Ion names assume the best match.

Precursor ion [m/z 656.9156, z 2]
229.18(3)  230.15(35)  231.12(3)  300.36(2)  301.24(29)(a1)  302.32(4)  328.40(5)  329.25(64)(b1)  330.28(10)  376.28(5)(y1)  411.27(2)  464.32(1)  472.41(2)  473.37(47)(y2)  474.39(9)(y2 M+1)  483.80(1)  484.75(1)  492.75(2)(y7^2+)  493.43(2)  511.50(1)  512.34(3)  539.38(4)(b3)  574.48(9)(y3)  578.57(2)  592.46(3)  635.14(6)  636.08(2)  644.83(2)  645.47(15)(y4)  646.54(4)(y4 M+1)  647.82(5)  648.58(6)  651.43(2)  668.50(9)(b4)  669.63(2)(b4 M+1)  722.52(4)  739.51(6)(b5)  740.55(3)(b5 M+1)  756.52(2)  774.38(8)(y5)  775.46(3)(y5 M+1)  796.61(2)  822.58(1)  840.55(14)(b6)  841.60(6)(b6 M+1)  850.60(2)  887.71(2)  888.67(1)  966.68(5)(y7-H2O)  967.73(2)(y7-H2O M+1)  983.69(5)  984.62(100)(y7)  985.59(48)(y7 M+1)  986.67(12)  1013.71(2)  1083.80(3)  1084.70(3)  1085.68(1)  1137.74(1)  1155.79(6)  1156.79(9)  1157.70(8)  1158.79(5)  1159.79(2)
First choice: (tmt)-VPLEATPK(tmt)
Estimated probability: 0.99
Modifications: a TMT 6/10/11-plex tag on the N-terminus and a TMT 6/10/11-plex tag on K8
Formula: C55[13C]8H107N11[15N]2O16
Mass error: -0.1 ppm
Explained intensity: 69%
Bonds covered: 6 of 7
Protein match: Methylase involved in ubiquinone/menaquinone biosynthesis-like (Synpcc7942_0046, Q31S91)
Residues: 24-31
Measured neutral mass: 1311.817 Da

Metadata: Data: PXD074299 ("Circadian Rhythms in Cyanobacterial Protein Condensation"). Sample origin: Synechococcus elongatus PCC 7942 = FACHB-805. The study asks how the circadian clock controls glycogen metabolism in the cyanobacterium Synechococcus elongatus PCC 7942, focusing on rhythmic condensation of glycogen synthase GlgA. Cells collected at dawn and dusk were separated into insoluble pellet and soluble supernatant fractions, and their proteomes were compared by TMT-labelled quantitative proteomics. Recorded for this sample: strain: PCC 7942; time: dusk; extract: soluble supernatant fraction. The protein sample was treated with trypsin for digestion. Data were collected with CID fragmentation on Orbitrap Fusion Lumos. MS2 resolution: low (0.5 m/z tolerance).